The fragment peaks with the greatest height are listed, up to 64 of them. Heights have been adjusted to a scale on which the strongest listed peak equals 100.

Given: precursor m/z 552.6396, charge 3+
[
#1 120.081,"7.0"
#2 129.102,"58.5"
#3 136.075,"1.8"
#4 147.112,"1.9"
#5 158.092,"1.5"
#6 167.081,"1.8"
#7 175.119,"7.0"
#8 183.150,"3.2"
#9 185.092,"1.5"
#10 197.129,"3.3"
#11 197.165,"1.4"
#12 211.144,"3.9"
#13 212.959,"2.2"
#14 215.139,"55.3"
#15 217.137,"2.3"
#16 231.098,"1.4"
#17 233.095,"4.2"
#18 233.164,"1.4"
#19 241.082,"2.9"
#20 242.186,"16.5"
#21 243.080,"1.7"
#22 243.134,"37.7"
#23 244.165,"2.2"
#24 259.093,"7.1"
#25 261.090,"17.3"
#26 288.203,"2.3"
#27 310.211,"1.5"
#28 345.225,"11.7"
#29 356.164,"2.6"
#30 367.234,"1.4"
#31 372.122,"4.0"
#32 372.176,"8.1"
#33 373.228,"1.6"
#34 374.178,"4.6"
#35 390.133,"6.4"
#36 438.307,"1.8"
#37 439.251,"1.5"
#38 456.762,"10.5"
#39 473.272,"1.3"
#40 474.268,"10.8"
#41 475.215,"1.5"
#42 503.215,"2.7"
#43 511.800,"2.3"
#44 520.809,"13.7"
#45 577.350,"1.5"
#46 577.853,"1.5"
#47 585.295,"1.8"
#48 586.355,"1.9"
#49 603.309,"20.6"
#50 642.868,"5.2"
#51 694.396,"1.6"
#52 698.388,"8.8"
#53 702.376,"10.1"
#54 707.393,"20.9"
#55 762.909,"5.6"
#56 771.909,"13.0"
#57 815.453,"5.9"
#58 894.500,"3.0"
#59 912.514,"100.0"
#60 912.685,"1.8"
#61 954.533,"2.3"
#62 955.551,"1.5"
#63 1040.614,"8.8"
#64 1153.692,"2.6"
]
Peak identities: y1 +R (175.119), y2 +L (288.203), y3 +G (345.225), y4 +E (474.268), y5 +E (603.309), y6 +V (702.376), y7 +L (815.453), y8 +P (912.514), y8++ (456.762), y9 +K (1040.614), y9++ (520.809), y10 +L (1153.692), y10++ (577.350), y11++ +M (642.868), y12++ +E (707.393), y13++ +E (771.909), b2 +LE (243.134), b3 +E (372.176), b4 +M (503.215), b8 (954.533), y1-NH3 (158.092), y5-H2O (585.295), y8-H2O (894.500), y9-H2O++ (511.800), y12-H2O++ (698.388), y13-H2O++ (762.909), a2 (215.139), int PL-CO (183.150), int PL (211.144), int EE-CO (231.098), int EM-CO (233.095), int EE-H2O (241.082), int LK (242.186), int EM-H2O (243.080), int EE (259.093), int EM (261.090), int PLV (310.211), int EEM-H2O (372.122), int MLK (373.228), int EEM (390.133), int KPLV (438.307), y10++ iso1 (577.853)
Peptide matches:
- LEEMLKPLVEEGLR, probability 0.99
Theoretical neutral mass: 1654.8964 Da | Precursor error: +0.3 ppm | From protein: Delta-aminolevulinic acid dehydratase (ALAD, Q58DK5) | Neutral mass: 1654.897 Da

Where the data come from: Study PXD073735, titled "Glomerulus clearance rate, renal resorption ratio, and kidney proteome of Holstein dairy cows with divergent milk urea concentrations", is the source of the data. The sample was taken from Bos taurus. The sample: strain: German Holstein; material: kidney cortex and medulla; medium: total mixed ration, 15% crude protein. The proteins were cleaved with trypsin. Spectra from Q Exactive HF.